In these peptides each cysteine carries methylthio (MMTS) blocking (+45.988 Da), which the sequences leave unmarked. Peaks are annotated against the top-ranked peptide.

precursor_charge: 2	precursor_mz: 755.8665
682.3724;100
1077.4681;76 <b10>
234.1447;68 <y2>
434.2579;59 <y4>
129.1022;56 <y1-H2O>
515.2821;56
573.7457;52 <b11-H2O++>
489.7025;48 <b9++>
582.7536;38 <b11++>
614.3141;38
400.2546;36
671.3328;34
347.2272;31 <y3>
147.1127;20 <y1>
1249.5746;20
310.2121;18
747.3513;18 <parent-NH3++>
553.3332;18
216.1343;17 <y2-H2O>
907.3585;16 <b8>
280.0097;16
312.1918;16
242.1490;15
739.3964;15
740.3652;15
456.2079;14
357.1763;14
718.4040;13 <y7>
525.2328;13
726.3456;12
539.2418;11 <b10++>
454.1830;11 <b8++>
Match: (pyro)-QGESDRHNAVSLSK (confidence 0.98)
Modifications: cyclisation to pyroglutamate on the N-terminus | Calculated mass: 1509.7172 Da | Precursor mass error: +0.8 ppm | Intensity explained: 54% | Bonds covered: 7 of 13 | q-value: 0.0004 | From protein: Nucleolar GTP-binding protein 1 (NOG1, Q02892) | Location: 619-632 | Organism: Saccharomyces cerevisiae

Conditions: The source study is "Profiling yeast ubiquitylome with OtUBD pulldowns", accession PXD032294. Source species: Saccharomyces cerevisiae. Proteins were proteolysed with trypsin. Run on Q Exactive.